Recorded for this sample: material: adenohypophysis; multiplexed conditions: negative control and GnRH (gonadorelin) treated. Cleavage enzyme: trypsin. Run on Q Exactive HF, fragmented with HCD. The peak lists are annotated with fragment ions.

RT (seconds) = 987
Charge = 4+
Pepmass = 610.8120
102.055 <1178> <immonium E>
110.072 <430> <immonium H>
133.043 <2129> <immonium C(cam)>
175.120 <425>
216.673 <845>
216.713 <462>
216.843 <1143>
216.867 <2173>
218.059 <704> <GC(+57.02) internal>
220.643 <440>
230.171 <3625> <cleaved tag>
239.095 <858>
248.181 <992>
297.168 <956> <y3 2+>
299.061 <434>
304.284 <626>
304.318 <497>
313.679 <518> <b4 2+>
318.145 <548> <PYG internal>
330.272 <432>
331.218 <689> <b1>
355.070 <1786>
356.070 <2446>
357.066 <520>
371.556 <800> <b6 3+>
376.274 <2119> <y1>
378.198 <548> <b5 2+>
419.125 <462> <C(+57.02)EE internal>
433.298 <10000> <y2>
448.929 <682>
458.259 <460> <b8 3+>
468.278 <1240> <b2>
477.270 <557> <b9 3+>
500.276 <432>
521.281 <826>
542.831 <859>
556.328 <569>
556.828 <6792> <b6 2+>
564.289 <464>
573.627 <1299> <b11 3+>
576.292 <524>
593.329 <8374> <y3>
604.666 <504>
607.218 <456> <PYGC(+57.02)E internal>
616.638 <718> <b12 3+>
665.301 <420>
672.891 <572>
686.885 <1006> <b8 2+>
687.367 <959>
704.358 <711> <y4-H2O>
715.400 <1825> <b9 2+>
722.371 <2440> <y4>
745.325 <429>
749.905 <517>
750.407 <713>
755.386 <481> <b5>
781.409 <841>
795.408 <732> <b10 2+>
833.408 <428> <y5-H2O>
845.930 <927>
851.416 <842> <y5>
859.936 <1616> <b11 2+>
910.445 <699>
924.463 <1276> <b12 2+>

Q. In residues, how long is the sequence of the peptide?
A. Residue count: 15.

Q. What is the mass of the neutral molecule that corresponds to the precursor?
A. (m/z − 1.00728) × 4 = 2439.219 Da.

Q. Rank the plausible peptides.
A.
1. (+229.16)-THTGEK(+229.16)PYGC(+57.02)EEC(+57.02)GK(+229.16) [high]